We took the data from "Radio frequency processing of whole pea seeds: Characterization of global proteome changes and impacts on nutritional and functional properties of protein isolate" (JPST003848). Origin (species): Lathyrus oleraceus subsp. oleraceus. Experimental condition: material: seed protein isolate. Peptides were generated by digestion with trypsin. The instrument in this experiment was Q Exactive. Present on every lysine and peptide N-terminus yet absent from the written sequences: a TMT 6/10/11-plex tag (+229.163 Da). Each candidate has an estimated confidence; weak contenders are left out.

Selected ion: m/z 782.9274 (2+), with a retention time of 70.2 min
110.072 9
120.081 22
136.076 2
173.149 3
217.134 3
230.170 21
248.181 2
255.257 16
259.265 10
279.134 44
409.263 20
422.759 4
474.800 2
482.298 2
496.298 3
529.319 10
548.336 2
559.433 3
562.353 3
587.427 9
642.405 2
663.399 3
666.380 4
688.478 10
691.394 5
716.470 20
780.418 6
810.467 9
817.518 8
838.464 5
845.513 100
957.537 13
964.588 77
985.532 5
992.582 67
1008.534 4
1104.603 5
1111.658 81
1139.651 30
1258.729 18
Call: KEEFFFPY [0.95]
Elemental formula: C73[13C]8H111N11[15N]2O18; Matched intensity: 75%; Backbone bonds with an ion: 6 of 7; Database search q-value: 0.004; Organism: Pisum sativum; Precursor neutral mass: 1563.840 Da; Cleavage: one end was not made by the enzyme; Order not fixed by the main ion series: P7-Y8
Fragment ions: 120.081 = imm(F); 136.076 = imm(Y); 230.170 = tag ion; 279.134 = y2; 559.433 = a1; 587.427 = b1; 688.478 = a2; 716.470 = b2; 817.518 = a3; 845.513 = b3; 964.588 = a4; 992.582 = b4; 1111.658 = a5; 1139.651 = b5